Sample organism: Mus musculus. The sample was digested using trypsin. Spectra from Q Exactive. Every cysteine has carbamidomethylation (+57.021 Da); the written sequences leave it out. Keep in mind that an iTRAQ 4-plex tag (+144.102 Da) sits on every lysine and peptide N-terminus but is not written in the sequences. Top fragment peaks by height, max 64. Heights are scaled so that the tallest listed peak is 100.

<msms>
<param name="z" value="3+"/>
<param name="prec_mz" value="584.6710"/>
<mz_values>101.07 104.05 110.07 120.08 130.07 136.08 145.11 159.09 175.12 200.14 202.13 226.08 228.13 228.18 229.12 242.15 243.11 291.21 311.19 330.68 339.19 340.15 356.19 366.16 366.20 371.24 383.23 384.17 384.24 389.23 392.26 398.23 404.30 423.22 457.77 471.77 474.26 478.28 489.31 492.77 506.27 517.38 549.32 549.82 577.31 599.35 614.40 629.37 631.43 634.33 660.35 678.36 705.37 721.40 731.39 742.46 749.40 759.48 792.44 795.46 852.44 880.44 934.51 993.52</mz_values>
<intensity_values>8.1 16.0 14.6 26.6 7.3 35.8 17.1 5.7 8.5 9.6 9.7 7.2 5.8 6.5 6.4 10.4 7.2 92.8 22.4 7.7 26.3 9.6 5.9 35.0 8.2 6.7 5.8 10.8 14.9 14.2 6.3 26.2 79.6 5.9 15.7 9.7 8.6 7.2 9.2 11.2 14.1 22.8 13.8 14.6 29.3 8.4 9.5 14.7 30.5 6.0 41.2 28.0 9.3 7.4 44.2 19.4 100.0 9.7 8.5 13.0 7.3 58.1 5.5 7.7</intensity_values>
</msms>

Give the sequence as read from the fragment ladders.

In neutral form, the 3+ precursor at m/z 584.6710 has a mass of 1750.991 Da.

Here is the y series, read from the C-terminus and starting from water plus a proton (19.018):
y1 291.21: +272.19 = K(+144.10)
y2 404.30: +113.09 = L/I
y3 517.38: +113.08 = L/I
y4 631.43: +114.05 = N
y5 759.48: +128.05 = Q
Delta mass, final y ion to intact peptide (MH+): 992.52 = a gap, left open

b series, N-terminal residue first, counted from a proton (1.007):
b(n) 506.27: +505.26 = a gap, left open
b(n) 577.31: +71.04 = A
b(n) 678.36: +101.05 = T
b(n) 749.40: +71.04 = A
b(n) 880.44: +131.04 = M
b(n) 993.52: +113.08 = L/I

Reading, N- to C-terminus: {505.26}ATAMLQNLLK (unresolved stretches are given as masses). Mass does not tell L from I, so L stands for either.

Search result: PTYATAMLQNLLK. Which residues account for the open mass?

- (itraq4)-PTY: calculated 505.266, observed 505.26
Whole peptide: calculated 1750.990 Da, measured 1750.991.

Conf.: 99%
Peak identities: immonium Q at 101.07; immonium M at 104.05; immonium Y at 136.08; intact tag at 145.11; int. NL-CO at 200.14; int. NL at 228.13; int. LQ at 242.15; int. QN at 243.11; y1 at 291.21; int. LQN at 356.19; y2 at 404.30; a3 at 478.28; b3 at 506.27; y3 at 517.38; a4 at 549.32; b4 at 577.31; y4-NH3 at 614.40; y4 at 631.43; b5-H2O at 660.35; b5 at 678.36; a6 at 721.40; b6-H2O at 731.39; y5-NH3 at 742.46; b6 at 749.40; y5 at 759.48; a7 at 852.44; b7 at 880.44; b8 at 993.52